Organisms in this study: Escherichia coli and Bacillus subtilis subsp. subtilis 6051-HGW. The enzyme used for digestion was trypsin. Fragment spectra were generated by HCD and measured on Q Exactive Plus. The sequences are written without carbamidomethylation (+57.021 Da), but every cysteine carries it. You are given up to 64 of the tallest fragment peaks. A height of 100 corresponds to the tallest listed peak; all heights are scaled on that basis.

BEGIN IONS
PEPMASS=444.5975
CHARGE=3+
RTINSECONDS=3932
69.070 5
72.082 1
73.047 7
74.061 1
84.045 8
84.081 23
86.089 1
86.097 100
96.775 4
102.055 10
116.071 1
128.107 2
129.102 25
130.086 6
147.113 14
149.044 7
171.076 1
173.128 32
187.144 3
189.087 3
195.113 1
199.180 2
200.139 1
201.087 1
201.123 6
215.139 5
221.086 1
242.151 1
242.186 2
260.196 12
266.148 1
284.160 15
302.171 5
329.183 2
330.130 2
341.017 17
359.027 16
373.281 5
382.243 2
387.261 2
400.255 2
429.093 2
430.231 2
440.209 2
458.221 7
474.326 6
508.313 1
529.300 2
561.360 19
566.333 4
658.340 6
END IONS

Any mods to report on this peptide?
No, none.

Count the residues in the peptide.
Residue count: 12.

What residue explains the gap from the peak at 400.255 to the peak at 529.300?
Spacing 129.045 -> glutamate (E), residue mass 129.043.

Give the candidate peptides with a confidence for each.
SIKAEEISTLIK
Assignment confidence: 99%

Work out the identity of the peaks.
imm L/I: 86.097
a2: 173.128
y1-H2O: 129.102
imm K-NH3: 84.081
y5: 561.360
IST-H2O internal: 284.160
y1: 147.113
y2: 260.196
imm E: 102.055
imm E-H2O: 84.045
KAEE internal: 458.221
y4: 474.326
b6: 658.340
y1-NH3: 130.086
b2: 201.123
IST internal: 302.171
TL internal: 215.139
y3: 373.281
y10++: 566.333
ST internal: 189.087
y3++: 187.144
b5: 529.300
b4: 400.255
b4-H2O: 382.243
AEE internal: 330.130
KAE internal: 329.183
y2-H2O: 242.186
KA internal: 200.139
ST-H2O internal: 171.076
y1++: 74.061
AE internal: 201.087

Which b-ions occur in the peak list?
b2, b4, b5 and b6.

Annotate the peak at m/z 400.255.
The peak at m/z 400.255 is b4: the first 4 residues (SIKA), charge 1+.